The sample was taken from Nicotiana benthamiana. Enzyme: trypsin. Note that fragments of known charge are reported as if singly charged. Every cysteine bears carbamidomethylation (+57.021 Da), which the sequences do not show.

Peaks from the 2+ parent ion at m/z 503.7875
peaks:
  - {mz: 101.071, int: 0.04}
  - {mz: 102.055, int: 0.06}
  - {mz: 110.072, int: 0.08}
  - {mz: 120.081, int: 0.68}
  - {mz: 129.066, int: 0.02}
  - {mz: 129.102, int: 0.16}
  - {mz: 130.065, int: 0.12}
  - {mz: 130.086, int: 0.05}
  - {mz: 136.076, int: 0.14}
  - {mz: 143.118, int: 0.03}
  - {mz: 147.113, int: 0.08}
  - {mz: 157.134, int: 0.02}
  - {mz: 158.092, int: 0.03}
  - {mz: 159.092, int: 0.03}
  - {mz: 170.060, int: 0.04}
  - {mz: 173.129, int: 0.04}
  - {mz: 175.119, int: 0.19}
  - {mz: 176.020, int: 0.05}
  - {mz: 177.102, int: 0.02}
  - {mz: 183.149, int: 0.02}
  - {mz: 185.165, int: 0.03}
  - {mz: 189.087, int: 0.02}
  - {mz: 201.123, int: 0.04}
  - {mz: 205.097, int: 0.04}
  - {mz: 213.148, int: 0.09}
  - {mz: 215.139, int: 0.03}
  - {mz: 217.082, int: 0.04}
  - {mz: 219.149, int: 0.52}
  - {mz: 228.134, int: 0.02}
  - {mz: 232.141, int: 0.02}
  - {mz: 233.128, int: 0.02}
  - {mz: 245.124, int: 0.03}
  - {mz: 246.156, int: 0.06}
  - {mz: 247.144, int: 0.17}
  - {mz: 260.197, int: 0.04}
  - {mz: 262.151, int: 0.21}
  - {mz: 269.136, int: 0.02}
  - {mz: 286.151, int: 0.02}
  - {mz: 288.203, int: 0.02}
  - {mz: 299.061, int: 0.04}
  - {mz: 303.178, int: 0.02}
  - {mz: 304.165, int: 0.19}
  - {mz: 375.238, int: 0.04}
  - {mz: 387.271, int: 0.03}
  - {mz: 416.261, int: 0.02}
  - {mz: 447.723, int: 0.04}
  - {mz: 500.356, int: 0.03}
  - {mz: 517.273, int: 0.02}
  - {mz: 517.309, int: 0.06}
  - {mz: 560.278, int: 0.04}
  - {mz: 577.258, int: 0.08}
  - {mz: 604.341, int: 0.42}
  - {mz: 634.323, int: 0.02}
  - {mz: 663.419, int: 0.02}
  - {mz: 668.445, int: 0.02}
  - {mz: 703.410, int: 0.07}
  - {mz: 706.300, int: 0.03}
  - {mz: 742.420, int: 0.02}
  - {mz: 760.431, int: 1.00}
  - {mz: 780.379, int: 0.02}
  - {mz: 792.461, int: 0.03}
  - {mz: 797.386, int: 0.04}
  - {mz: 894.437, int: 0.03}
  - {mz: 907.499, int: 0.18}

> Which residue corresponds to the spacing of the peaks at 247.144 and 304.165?
A residue mass of 57.021, that of glycine (G), matches the observed gap of 57.021.

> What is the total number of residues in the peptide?
Peptide length = 9 residues.

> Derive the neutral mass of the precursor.
Result 1005.560 Da; calc: (m/z − 1.00728) × 2.

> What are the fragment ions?
y1+ +R at 175.119, y2+ +Q at 303.178, y3+ +L at 416.261, y4+ +T at 517.309, y5+ +S at 604.341, y6+ +V at 703.410, y7+ +G at 760.431, y8+ +F at 907.499, b2+ +VF at 247.144, b3+ +G at 304.165, y1-NH3+ at 158.092, y7-H2O+ at 742.420, a2+ at 219.149, int(FG-CO) at 177.102, int(ST) at 189.087, int(FG) at 205.097, int(TL) at 215.139, Q immonium at 101.071, F immonium at 120.081

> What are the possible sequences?
VFGVSTLQR, 99%

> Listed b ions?
b2 and b3.

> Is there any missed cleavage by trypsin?
No site was missed.

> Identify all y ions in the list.
y1, y2, y3, y4, y5, y6, y7 and y8.

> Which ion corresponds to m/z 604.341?
The ion at m/z 604.341 is y5+, corresponding to the last 5 residues (STLQR), charge 1+.